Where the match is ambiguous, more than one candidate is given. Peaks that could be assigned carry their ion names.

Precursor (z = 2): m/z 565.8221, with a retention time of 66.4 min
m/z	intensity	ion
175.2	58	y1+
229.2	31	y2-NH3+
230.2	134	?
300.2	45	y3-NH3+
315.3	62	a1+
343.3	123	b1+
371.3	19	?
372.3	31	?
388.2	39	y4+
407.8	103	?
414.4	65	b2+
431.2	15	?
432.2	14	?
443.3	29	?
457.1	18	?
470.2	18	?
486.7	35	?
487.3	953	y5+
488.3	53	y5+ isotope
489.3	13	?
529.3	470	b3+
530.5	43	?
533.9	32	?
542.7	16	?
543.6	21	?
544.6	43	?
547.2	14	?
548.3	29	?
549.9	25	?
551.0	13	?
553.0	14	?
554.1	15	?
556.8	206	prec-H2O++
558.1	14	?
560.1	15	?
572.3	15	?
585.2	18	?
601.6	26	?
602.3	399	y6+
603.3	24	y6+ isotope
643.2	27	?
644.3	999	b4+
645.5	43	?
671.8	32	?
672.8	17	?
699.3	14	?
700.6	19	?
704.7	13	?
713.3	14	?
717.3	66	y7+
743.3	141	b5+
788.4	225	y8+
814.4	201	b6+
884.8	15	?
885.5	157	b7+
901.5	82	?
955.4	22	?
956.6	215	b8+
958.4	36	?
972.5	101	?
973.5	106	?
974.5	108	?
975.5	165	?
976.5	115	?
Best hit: (tmt)-LADDVAAAR
Est. probability: 0.99
Competing matches: none close
Mods: a TMT 6/10/11-plex tag on the N-terminus
Precursor error: +0.2 ppm
Backbone bonds with an ion: 8 of 8
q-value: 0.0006
From protein: Smad nuclear-interacting protein 1 (PAPYR_4393, A0ABQ8UNQ1)
Residues: 177-185
Organism: Paratrimastix pyriformis
Neutral mass: 1129.630 Da
Residues whose order the peaks leave open: none

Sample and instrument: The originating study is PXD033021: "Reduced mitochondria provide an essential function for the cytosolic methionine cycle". The sample material stems from Paratrimastix pyriformis. Sample conditions: material: cells; tmt channels: differential centrifugation subcellular fractions (LOPIT). Proteins were cut into peptides with trypsin. Setup: Orbitrap Fusion, CID. The fragment scans are low resolution (about ±0.5 m/z).